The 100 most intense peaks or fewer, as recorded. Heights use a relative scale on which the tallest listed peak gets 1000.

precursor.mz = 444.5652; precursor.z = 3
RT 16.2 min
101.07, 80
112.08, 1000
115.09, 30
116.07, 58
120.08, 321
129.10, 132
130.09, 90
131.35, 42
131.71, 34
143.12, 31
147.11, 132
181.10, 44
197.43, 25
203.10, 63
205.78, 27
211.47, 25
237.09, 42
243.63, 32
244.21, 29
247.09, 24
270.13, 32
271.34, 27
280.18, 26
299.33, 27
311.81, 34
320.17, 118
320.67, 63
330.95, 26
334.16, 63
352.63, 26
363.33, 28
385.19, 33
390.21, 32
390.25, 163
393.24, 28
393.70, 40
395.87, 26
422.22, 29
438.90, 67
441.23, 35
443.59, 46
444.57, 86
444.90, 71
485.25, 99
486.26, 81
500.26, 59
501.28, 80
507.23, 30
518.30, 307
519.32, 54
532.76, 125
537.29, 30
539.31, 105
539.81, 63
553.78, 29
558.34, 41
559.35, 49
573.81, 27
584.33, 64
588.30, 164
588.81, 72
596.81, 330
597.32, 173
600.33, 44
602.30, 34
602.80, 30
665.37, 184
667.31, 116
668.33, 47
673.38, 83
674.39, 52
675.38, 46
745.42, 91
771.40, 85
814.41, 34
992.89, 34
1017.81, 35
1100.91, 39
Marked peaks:
immonium Q: 101.07
a1: 112.08
immonium F: 120.08
y1-H2O: 129.10
y1-NH3: 130.09
y1: 147.11
b2-H2O: 237.09
b4^2: 270.13
b5^2: 334.16
y3: 390.25
prec-NH3^3: 438.90
y4-NH3: 501.28
y4: 518.30
y8^2: 539.31
y8^2 isotope: 539.81
y9-NH3^2: 588.30
y9^2: 596.81
y9^2 isotope: 597.32
y5: 665.37
b5: 667.31
Likeliest peptide: (+42.01)-PDRQQFQSRK (99%)
Cleavages seen: 7 of 9
Source protein: Heterogeneous nuclear ribonucleoprotein U-like protein 1 (HNRNPUL1, Q9BUJ2)
Protein positions: 163-172

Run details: Taxonomy: Homo sapiens. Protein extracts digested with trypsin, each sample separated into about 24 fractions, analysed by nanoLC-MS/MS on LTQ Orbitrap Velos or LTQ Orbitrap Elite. The digestion used trypsin. Acquired with HCD fragmentation.